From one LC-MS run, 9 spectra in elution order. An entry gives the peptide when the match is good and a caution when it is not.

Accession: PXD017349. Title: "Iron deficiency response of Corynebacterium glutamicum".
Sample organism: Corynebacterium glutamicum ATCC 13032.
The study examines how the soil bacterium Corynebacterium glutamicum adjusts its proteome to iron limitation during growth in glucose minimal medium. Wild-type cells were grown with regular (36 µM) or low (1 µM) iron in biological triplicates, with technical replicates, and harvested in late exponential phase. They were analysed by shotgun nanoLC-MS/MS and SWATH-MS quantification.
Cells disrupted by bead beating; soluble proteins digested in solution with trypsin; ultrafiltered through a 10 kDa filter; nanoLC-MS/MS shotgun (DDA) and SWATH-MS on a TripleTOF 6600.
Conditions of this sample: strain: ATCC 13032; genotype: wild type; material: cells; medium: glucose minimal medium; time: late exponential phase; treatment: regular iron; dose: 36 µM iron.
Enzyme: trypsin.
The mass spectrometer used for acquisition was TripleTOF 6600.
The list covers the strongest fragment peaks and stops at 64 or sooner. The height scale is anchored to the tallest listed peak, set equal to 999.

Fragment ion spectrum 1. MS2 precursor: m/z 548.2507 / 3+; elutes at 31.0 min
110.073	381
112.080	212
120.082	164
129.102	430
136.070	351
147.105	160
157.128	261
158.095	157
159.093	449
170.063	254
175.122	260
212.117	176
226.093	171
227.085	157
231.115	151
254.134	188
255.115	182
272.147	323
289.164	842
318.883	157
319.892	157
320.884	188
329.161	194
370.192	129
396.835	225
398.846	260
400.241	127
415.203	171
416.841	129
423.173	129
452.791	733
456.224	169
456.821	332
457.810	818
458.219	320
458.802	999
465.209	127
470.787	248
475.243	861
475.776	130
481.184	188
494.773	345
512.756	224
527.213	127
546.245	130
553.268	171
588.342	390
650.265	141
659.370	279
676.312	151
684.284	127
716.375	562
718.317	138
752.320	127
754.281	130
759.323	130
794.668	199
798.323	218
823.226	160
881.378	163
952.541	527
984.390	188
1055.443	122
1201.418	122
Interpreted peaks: 175.122 (y1), 289.164 (y3), 475.243 (y4), 659.370 (y6), 716.375 (y7), 684.284 (b6), 798.323 (b7), 984.390 (b9), 1055.443 (b10), 158.095 (y1-NH3), 458.219 (y4-NH3), 110.073 (imm H), 159.093 (imm W)
Rank 1: MEQHGTNEGALWGGR, firm, 99%
Calculated mass: 1641.7318 Da

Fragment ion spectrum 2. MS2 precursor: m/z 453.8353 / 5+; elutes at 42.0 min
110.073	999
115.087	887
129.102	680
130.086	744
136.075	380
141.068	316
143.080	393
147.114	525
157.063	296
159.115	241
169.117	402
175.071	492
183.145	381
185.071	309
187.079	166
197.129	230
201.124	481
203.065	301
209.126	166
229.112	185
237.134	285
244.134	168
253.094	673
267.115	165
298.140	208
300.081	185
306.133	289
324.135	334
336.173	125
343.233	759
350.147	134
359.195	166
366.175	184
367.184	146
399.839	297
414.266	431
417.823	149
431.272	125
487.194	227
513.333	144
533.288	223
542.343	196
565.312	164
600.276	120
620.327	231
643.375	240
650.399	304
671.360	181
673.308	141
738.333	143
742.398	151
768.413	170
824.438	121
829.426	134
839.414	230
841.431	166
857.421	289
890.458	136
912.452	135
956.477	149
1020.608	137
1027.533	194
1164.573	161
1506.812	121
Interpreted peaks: 147.114 (y1), 343.233 (y3), 414.266 (y4), 513.333 (y5), 650.399 (y6), 1020.608 (y9), 1506.812 (y13), 143.080 (b2), 129.102 (y1-H2O), 130.086 (y1-NH3), 115.087 (a2), 366.175 (internal-EHV), 110.073 (imm H), 136.075 (imm Y)
Rank 1: AADSDLSVHDAYLKEHVAPVK, good, 90%
Calculated mass: 2264.1437 Da

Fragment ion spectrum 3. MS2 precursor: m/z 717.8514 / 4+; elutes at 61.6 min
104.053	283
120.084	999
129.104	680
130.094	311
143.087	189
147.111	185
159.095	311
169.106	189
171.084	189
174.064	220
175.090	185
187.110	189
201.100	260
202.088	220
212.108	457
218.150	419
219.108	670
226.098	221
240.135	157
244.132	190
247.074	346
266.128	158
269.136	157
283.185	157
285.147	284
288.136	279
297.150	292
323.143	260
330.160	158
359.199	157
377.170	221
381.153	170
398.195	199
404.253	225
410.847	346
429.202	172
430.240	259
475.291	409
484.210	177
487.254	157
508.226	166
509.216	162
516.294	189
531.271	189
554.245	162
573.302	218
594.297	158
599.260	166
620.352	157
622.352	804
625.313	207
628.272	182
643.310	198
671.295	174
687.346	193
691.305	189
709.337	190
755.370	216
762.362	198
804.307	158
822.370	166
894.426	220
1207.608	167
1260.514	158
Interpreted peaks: 147.111 (y1), 218.150 (y2), 404.253 (y4), 475.291 (y5), 622.352 (y6), 247.074 (b2), 822.370 (b24+++), 129.104 (y1-H2O), 104.053 (imm M)
Rank 1: MDFNDKAASENAVKTGAEGPNVFASVAK, tentative, 60%

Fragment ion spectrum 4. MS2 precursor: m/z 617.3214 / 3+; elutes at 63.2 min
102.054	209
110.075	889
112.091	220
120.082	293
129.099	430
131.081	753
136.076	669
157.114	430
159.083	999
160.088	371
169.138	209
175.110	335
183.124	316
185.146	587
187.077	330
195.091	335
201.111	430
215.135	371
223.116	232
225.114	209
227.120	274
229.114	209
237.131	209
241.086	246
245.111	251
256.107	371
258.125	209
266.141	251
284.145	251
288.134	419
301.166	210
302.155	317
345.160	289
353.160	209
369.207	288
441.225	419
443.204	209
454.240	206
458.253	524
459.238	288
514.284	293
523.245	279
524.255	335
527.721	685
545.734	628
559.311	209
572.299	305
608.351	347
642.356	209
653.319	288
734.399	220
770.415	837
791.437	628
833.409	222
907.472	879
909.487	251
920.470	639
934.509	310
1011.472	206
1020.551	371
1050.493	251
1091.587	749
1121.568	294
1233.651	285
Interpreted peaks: 642.356 (y5), 770.415 (y7), 907.472 (y8), 454.240 (y8++), 1020.551 (y9), 1091.587 (y10), 102.054 (imm E)
Rank 1: VGDTVTWAIHGAEQPLR, good, 90%
Calculated mass: 1848.9482 Da

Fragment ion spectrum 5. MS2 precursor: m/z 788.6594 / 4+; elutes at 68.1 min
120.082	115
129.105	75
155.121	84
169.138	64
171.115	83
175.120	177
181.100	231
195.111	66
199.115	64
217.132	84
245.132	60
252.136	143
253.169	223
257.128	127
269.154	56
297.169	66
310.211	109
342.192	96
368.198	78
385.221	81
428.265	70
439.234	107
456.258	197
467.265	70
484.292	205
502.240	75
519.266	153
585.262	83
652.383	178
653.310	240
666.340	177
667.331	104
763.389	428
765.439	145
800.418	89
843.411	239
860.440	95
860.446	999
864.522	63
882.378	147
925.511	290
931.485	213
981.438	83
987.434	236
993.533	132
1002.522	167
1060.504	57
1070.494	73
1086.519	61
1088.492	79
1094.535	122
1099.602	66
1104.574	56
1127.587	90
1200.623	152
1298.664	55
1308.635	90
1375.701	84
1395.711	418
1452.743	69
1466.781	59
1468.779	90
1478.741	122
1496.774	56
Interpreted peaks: 175.120 (y1), 519.266 (y4), 666.340 (y5), 763.389 (y6), 860.440 (y7), 931.485 (y8), 1002.522 (y9), 1200.623 (y11), 385.221 (b4), 456.258 (b5), 652.383 (b7), 864.522 (b9), 502.240 (y4-NH3), 843.411 (y7-NH3), 1375.701 (y26-NH3++), 368.198 (b4-NH3), 439.234 (b5-NH3), 765.439 (b15-H2O++), 428.265 (a5), 585.262 (internal-PERSD), 120.082 (imm F)
Rank 1: KANAAPVIVPERSDVSTDTPTAAPPFWGTR, good, 90%
Calculated mass: 3150.6098 Da
Likely interfering peptide: LRVDLVGGDMAFER [z=2] - 484.292 (b4), 653.310 (y5), 882.378 (y8), 925.511 (b9), 1094.535 (y10), 1127.587 (b11), 1308.635 (y12)

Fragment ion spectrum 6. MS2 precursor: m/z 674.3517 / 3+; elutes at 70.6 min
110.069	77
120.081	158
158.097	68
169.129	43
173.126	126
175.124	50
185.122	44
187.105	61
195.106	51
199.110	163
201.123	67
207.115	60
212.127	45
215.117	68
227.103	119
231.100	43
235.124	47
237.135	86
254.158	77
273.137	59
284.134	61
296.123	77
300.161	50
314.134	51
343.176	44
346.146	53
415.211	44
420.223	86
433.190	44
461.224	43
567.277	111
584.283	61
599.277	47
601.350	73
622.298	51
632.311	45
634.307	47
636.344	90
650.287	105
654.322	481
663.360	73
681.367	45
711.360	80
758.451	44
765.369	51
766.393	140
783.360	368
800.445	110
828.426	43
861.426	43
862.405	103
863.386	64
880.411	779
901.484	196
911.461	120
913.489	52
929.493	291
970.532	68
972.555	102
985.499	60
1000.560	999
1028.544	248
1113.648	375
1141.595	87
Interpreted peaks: 420.223 (y4), 654.322 (y6), 783.360 (y7), 880.411 (y8), 201.123 (b2), 601.350 (b5), 929.493 (b9), 1028.544 (b10), 215.117 (y2-NH3), 862.405 (y8-H2O), 863.386 (y8-NH3), 828.426 (y16-H2O++), 681.367 (b6-NH3), 911.461 (b9-H2O), 173.126 (a2), 901.484 (a9), 1000.560 (a10), 199.110 (internal-PE-CO), 227.103 (internal-PE), 296.123 (internal-PES-H2O), 314.134 (internal-PES), 120.081 (imm F)
Rank 1: SLFPRPSGSVIPESFSTGR, good, 90%
Calculated mass: 2020.0378 Da

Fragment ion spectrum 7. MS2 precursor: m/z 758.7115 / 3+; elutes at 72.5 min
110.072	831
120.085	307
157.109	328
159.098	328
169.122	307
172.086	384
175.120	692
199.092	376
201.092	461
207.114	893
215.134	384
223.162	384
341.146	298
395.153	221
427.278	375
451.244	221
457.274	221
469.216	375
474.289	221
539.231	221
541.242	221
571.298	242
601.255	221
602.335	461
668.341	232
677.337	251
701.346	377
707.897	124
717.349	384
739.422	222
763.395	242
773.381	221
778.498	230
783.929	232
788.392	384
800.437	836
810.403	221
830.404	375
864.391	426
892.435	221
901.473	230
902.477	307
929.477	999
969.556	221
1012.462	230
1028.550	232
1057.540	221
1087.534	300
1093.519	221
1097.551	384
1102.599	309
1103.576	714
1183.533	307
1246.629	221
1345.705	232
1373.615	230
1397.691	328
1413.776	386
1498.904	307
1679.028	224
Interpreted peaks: 175.120 (y1), 602.335 (y5), 717.349 (y6), 788.392 (y7), 901.473 (y8), 451.244 (y8++), 800.437 (b8), 929.477 (b9), 1028.550 (b10), 157.109 (y1-H2O), 1097.551 (b11-H2O), 892.435 (b17-H2O++)
Rank 1: VSLRGATDEVSEELADEVAQR, good, 90%
Calculated mass: 2273.1135 Da

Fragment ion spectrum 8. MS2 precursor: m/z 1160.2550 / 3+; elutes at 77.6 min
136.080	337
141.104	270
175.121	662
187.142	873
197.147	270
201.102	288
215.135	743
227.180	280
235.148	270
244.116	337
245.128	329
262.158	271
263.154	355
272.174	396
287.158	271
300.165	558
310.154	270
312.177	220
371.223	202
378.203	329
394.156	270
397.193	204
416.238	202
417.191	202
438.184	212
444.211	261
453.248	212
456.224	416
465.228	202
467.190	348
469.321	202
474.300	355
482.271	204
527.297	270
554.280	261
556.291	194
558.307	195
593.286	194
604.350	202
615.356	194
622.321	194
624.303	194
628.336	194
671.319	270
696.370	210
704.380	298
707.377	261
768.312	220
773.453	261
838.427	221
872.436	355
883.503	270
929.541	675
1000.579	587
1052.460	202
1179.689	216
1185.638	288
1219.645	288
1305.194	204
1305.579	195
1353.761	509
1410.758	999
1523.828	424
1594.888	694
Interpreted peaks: 175.121 (y1), 474.300 (y4), 773.453 (y7), 929.541 (y9), 1000.579 (y10), 1185.638 (y12), 1353.761 (y14), 1410.758 (y15), 1523.828 (y16), 1594.888 (y17), 215.135 (b2), 378.203 (b3), 245.128 (y2-NH3), 527.297 (y11-H2O++), 187.142 (a2)
Rank 1: TIYVSSGNGADDFGKEGSVAIGPANAAGVGLEVISR, good, 90%
Calculated mass: 3477.7376 Da

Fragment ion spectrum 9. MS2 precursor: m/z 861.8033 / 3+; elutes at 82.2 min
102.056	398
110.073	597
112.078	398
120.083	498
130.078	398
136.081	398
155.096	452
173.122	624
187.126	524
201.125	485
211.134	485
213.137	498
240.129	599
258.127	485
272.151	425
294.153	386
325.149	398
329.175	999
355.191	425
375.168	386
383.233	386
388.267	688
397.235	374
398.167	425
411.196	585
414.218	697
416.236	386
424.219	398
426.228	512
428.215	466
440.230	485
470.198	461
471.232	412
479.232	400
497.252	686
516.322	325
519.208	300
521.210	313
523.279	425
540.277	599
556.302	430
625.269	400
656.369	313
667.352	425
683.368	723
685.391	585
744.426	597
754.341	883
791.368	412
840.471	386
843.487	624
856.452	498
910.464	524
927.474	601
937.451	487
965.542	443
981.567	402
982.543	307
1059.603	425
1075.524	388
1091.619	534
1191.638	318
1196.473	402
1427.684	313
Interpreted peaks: 744.426 (y8), 843.487 (y9), 685.391 (b7), 856.452 (b9), 927.474 (b10), 656.369 (y7-NH3), 355.191 (b4-NH3), 426.228 (b5-NH3), 910.464 (b10-NH3), 683.368 (b15-NH3++), 102.056 (imm E)
Rank 1: SGVKAELGNAVTVVGEAGTVADAVAGIK, tentative, 60%